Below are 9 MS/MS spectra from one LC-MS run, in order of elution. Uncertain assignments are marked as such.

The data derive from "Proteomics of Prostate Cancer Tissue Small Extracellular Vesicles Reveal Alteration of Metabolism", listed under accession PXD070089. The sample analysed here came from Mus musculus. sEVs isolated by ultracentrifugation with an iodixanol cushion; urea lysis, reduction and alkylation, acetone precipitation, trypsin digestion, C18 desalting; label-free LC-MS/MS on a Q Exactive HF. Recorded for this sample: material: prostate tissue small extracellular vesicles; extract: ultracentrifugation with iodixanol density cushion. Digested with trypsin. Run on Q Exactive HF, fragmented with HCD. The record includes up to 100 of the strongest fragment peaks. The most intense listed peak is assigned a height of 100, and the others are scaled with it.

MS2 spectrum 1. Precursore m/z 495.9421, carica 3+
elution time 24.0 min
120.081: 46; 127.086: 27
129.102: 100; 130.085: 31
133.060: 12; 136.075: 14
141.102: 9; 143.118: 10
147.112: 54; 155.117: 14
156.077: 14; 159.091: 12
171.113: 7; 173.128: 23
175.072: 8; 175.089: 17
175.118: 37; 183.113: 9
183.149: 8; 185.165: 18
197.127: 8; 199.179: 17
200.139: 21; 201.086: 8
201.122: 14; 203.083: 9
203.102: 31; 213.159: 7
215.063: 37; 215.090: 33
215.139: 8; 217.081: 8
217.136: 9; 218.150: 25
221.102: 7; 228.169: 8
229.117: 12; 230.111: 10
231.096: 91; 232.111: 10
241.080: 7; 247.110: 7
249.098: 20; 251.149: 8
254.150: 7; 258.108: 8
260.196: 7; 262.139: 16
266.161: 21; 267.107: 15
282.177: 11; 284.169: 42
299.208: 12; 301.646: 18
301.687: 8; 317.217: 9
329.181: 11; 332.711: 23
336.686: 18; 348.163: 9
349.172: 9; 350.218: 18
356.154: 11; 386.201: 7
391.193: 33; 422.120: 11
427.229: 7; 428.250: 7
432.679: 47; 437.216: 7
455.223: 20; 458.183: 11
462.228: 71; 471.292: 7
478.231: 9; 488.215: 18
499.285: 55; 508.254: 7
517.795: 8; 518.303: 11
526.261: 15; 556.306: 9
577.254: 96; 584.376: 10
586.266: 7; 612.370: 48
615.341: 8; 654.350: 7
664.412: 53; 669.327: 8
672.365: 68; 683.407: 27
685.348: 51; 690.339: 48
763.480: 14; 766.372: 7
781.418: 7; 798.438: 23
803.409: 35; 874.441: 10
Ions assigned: 129.102 -> y1-H2O; 672.365 -> y8; 499.285 -> b5; 147.112 -> y1; 612.370 -> b6; 803.409 -> y9; 130.085 -> y1-NH3; 683.407 -> b7; 218.150 -> y2; 200.139 -> b2; 336.686 -> y8 2+; 201.122 -> y2-NH3; 299.208 -> y3-H2O; 329.181 -> b3; 874.441 -> y10; 584.376 -> a6; 317.217 -> y3; 183.113 -> b2-NH3; 615.341 -> y7; 427.229 -> b9-H2O 2+; 471.292 -> y5; 654.350 -> y8-H2O; 254.150 -> internal T[-18.0106]AV
First choice: KAEIGIAMGSGT[-18.0106]AVAK 0.65; or KAEIGIAMGS[-18.0106]GTAVAK 0.20

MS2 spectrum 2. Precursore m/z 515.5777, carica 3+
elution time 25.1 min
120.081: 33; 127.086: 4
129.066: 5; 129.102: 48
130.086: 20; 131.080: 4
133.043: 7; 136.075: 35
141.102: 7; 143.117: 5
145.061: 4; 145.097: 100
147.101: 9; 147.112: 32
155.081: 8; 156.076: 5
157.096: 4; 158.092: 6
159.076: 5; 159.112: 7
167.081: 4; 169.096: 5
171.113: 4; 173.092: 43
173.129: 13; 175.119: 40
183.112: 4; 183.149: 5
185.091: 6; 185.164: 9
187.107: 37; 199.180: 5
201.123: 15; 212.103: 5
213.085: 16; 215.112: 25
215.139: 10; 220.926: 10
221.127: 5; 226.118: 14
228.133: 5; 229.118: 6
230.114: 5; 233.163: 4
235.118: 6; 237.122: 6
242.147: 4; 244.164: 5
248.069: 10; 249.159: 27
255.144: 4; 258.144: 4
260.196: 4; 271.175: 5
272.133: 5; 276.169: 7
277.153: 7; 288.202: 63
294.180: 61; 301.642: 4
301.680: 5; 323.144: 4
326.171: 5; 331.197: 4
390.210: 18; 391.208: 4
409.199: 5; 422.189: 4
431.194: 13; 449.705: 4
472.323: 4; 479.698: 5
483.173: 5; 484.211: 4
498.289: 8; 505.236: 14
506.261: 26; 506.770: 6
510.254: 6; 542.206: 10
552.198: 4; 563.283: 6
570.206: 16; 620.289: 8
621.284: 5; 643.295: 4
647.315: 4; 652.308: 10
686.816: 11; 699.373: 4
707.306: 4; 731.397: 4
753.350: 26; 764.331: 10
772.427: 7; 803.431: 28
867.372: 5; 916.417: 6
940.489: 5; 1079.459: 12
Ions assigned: 145.097 -> a2; 294.180 -> y2; 129.102 -> y1-H2O; 173.092 -> b2; 120.081 -> F immonium; 147.112 -> y1; 803.431 -> y7; 506.261 -> y4; 130.086 -> y1-NH3; 686.816 -> y12 2+; 155.081 -> b2-H2O; 277.153 -> y2-NH3; 276.169 -> y2-H2O; 133.043 -> C(cam) immonium; 563.283 -> y10 2+; 510.254 -> internal PSLPD; 326.171 -> internal LPD; 940.489 -> y8; 483.173 -> internal C[+57.0215]GQH; 323.144 -> internal GQH; 643.295 -> y11 2+
First choice: TASC[+57.0215]GQHPSLPDFK 0.99

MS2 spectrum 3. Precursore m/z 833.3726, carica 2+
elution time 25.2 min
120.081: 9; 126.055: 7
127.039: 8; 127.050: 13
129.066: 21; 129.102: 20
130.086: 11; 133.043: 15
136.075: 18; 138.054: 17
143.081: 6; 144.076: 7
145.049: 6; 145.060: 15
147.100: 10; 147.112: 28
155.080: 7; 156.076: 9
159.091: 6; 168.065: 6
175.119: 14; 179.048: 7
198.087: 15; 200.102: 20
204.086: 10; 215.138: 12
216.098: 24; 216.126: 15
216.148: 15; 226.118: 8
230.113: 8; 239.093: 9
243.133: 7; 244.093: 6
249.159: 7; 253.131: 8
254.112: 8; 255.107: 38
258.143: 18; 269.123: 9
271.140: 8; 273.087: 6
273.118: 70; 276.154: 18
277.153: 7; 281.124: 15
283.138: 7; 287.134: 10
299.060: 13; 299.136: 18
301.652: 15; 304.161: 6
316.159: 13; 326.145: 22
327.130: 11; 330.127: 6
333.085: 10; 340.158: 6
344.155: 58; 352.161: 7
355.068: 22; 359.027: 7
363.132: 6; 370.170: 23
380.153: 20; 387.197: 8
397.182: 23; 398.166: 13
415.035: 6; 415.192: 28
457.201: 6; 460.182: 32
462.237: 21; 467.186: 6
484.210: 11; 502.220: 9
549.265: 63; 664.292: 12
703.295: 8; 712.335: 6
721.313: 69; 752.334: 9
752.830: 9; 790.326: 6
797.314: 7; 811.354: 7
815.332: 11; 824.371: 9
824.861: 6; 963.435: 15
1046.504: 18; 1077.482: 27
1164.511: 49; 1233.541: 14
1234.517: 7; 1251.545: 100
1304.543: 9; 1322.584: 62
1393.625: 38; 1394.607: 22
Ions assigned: 1251.545 -> y11; 273.118 -> b3; 721.313 -> y6; 549.265 -> y4; 1322.584 -> y12; 344.155 -> b4; 1164.511 -> y10; 255.107 -> b3-H2O; 1393.625 -> y13; 147.112 -> y1; 415.192 -> b5; 1077.482 -> y9; 216.098 -> internal SQ; 397.182 -> b5-H2O; 326.145 -> b4-H2O; 462.237 -> y3; 200.102 -> internal QA; 129.102 -> y1-H2O; 258.143 -> y2-H2O; 276.154 -> y2; 963.435 -> y8; 145.060 -> b2; 198.087 -> internal SQ-H2O; 1233.541 -> y11-H2O; 398.166 -> b5-NH3; 316.159 -> a4; 127.050 -> b2-H2O; 664.292 -> y5; 215.138 -> internal EL-CO; 484.210 -> b6-H2O; 327.130 -> b4-NH3; 130.086 -> y1-NH3; 287.134 -> internal SQA; 269.123 -> internal SQA-H2O; 752.830 -> y14-NH3 2+; 752.334 -> y14-H2O 2+; 502.220 -> b6; 387.197 -> a5; 230.113 -> internal AAS; 271.140 -> internal QAA; 703.295 -> b8; 1234.517 -> y11-NH3; 243.133 -> internal EL; 824.861 -> parent-NH3 2+; 159.091 -> W immonium; 244.093 -> internal NE; 143.081 -> internal AA
First choice: GSQAASSNELGDSWEK 0.99

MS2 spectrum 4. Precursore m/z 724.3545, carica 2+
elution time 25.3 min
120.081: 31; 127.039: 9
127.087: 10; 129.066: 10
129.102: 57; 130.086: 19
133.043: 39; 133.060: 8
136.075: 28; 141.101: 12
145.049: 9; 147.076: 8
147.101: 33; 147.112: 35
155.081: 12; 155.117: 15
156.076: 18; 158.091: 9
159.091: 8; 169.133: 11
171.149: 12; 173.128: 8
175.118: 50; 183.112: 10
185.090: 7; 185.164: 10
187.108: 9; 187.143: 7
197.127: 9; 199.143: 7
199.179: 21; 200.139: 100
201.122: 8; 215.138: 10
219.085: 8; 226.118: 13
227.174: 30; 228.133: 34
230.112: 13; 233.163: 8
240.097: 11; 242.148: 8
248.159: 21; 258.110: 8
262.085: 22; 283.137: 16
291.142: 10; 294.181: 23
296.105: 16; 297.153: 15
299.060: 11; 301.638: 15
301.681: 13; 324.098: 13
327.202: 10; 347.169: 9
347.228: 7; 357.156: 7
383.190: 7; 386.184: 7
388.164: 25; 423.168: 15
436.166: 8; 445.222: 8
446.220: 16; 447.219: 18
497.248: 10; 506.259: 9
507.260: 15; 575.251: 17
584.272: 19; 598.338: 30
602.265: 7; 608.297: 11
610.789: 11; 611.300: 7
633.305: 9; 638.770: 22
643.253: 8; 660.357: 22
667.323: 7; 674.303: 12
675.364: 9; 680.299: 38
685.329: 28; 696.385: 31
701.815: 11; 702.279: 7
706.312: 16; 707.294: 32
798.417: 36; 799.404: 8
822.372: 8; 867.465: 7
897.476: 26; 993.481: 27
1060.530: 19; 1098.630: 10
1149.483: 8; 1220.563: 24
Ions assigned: 200.139 -> a2; 129.102 -> y1-H2O; 133.043 -> C(cam) immonium; 798.417 -> y7; 147.112 -> y1; 228.133 -> b2; 136.075 -> Y immonium; 685.329 -> y6; 897.476 -> y8; 388.164 -> b3; 1220.563 -> y10; 130.086 -> y1-NH3; 584.272 -> y5; 1060.530 -> y9; 447.219 -> y4; 423.168 -> internal C[+57.0215]YV; 610.789 -> y10 2+; 201.122 -> y2-NH3; 602.265 -> y10-NH3 2+; 667.323 -> y11 2+
First choice: NIC[+57.0215]YVITHGD[+57.0215]AK 0.70

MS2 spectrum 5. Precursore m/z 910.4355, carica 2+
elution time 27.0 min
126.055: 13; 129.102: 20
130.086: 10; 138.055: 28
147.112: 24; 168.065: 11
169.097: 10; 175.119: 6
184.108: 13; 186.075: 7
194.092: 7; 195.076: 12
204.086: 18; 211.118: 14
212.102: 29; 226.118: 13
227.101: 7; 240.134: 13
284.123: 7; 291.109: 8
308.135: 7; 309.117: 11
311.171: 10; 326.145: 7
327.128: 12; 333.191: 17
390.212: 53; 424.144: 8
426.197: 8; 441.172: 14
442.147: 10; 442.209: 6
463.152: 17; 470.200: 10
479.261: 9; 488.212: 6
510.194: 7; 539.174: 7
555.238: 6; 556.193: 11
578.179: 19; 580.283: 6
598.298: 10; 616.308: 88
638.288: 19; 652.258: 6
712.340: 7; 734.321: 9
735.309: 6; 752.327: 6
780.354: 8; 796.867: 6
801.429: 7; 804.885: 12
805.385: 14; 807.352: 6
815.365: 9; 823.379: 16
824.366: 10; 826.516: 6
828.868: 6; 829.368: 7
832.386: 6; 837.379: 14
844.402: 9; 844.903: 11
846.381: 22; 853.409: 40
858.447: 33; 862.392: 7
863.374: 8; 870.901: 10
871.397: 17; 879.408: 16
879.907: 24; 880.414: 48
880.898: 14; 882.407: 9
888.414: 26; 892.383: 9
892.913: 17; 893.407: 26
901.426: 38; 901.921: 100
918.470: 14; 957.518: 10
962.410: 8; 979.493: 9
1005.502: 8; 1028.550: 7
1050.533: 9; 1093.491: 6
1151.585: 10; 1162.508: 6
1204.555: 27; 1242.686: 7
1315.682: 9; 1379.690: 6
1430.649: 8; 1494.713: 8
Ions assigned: 901.921 -> parent-NH3 2+; 616.308 -> y5; 390.212 -> y3; 853.409 -> y16 2+; 901.426 -> parent-H2O 2+; 858.447 -> y8; 212.102 -> b2; 1204.555 -> b12; 147.112 -> y1; 129.102 -> y1-H2O; 578.179 -> b5; 333.191 -> y2; 463.152 -> b4; 837.379 -> b16 2+; 805.385 -> y15 2+ isotope; 184.108 -> a2; 804.885 -> y15 2+; 195.076 -> b2-NH3; 844.903 -> y16-NH3 2+; 309.117 -> b3-NH3; 598.298 -> y5-H2O; 130.086 -> y1-NH3; 957.518 -> y9; 470.200 -> internal PEGW; 844.402 -> y16-H2O 2+; 479.261 -> y9 2+; 1430.649 -> b14; 962.410 -> b9; 1494.713 -> y14; 326.145 -> b3; 308.135 -> b3-H2O; 1242.686 -> y12; 227.101 -> internal PE; 801.429 -> y7; 1028.550 -> y10; 194.092 -> b2-H2O; 284.123 -> internal PEG; 829.368 -> b16-NH3 2+ isotope; 828.868 -> b16-NH3 2+
First choice: NPNDDLTAVGGKPEGWK and a sodium ion in place of a proton (+21.982 Da), position not fixed by the fragments 0.90

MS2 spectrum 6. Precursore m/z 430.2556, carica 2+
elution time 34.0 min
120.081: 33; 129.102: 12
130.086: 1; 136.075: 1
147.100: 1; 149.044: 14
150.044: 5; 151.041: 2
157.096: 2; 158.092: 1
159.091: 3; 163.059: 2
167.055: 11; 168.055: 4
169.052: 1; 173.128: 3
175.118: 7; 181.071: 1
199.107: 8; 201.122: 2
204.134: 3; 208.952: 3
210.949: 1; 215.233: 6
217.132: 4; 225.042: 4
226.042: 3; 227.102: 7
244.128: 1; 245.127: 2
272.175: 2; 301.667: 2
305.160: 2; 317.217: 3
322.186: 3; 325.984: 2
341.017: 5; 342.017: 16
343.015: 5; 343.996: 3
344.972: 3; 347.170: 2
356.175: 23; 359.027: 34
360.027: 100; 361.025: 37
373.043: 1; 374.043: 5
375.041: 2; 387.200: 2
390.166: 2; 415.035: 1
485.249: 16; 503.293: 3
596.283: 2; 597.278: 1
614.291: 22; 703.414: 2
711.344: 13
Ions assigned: 129.102 -> a2; 503.293 -> y4; 204.134 -> y2; 317.217 -> y3; 159.091 -> W immonium; 703.414 -> y6; 157.096 -> b2; 130.086 -> y1-NH3
First choice: GVTVWLGK 0.50

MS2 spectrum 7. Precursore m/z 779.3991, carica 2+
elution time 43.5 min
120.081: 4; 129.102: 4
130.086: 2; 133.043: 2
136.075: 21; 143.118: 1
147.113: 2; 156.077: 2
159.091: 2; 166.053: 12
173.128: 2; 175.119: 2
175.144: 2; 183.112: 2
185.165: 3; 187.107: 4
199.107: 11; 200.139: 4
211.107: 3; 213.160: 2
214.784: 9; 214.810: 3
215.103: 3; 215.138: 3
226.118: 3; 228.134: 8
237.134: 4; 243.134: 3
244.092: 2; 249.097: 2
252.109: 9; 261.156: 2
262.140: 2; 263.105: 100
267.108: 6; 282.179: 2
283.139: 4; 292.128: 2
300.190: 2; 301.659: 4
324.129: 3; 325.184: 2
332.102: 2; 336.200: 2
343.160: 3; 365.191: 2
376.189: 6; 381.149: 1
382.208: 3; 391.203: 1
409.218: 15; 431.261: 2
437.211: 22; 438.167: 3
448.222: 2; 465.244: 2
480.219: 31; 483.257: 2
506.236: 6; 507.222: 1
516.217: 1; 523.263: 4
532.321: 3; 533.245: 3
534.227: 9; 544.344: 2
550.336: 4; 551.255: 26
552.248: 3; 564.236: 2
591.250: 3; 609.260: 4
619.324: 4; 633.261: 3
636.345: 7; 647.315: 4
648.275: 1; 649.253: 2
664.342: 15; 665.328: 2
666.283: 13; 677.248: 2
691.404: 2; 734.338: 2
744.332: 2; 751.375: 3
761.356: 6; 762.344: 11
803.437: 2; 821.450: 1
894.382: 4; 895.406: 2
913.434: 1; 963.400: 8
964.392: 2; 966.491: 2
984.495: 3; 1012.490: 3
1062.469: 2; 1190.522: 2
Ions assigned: 263.105 -> y2; 166.053 -> y1; 199.107 -> y2-CH4SO; 376.189 -> y3; 283.139 -> b3; 984.495 -> a10; 382.208 -> b4; 1012.490 -> b10; 895.406 -> b9-H2O; 483.257 -> b5; 465.244 -> b5-H2O; 325.184 -> internal PQV; 300.190 -> internal VTV; 282.179 -> internal ALP; 913.434 -> b9
First choice: GPQVTVDSEVVALPM[+15.9949] 0.80; or GPQVTVDSEVVALP[+15.9949]M 0.20

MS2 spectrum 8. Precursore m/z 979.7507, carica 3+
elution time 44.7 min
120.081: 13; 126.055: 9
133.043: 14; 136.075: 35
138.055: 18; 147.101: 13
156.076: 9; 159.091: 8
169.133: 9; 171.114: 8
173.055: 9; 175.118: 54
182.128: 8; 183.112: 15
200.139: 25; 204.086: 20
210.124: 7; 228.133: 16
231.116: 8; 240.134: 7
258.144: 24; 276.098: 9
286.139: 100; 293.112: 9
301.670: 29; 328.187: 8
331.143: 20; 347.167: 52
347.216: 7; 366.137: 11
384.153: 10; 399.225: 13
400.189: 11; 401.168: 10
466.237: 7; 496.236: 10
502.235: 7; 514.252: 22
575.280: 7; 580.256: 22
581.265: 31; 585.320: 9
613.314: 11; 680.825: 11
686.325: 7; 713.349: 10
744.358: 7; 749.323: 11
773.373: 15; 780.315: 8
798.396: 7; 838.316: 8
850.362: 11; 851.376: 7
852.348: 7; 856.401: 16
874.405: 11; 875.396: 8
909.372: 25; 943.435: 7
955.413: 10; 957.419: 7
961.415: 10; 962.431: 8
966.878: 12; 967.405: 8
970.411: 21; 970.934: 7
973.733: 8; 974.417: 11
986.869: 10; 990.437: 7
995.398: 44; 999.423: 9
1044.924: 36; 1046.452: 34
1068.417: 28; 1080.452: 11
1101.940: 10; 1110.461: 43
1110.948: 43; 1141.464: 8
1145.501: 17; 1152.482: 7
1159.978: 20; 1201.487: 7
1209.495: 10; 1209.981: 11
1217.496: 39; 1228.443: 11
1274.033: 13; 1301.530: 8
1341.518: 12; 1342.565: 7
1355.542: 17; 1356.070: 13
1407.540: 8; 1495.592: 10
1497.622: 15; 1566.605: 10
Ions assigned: 175.118 -> y1; 136.075 -> Y immonium; 1046.452 -> y9; 1068.417 -> b9-NH3; 200.139 -> a2; 970.411 -> y17 2+; 1355.542 -> y23 2+; 1145.501 -> y10; 228.133 -> b2; 856.401 -> y7-H2O; 1274.033 -> y22 2+; 874.405 -> y7; 1080.452 -> y19 2+; 1209.495 -> y21 2+; 384.153 -> internal GYY; 961.415 -> y17-H2O 2+; 973.733 -> parent-H2O 3+; 1342.565 -> y12-NH3; 686.325 -> y5; 466.237 -> y3; 502.235 -> b4-H2O; 210.124 -> b2-H2O
First choice: QVYEEEYGSNLEDDVVGDTSGYYQR + a sodium ion in place of a proton (+21.982 Da) (site open) 0.90

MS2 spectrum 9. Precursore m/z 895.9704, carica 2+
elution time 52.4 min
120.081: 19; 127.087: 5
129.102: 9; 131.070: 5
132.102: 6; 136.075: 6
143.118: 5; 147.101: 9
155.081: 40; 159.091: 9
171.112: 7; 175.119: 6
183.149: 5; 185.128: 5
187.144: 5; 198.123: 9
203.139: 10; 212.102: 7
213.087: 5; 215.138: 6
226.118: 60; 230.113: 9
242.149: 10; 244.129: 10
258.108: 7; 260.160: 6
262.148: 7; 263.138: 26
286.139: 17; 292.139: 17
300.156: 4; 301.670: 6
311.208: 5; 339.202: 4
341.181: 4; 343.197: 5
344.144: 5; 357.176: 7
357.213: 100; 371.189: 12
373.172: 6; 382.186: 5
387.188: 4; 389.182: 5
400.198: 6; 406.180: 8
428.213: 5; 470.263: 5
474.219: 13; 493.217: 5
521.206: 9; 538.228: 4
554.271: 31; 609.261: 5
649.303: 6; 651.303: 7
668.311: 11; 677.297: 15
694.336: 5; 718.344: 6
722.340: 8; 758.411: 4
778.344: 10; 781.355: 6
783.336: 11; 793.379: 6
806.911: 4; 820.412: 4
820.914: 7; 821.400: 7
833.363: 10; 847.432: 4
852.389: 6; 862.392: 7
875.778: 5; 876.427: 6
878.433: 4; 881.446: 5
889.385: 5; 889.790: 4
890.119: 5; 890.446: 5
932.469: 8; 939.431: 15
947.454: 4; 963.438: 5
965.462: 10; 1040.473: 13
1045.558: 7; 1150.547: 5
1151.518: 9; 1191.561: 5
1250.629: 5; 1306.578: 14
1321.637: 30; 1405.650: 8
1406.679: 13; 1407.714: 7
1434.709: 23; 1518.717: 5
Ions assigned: 357.213 -> y4; 226.118 -> internal PGA; 1321.637 -> b14; 1434.709 -> b15; 371.189 -> b4; 203.139 -> y2; 242.149 -> y3-H2O; 230.113 -> internal ASA; 258.108 -> internal ADA; 212.102 -> internal ASA-H2O; 132.102 -> y1; 260.160 -> y3; 185.128 -> b2; 343.197 -> a4; 344.144 -> internal LDD; 300.156 -> b3; 339.202 -> y4-H2O
First choice: IADALASAAGHLDDLPGAL 0.90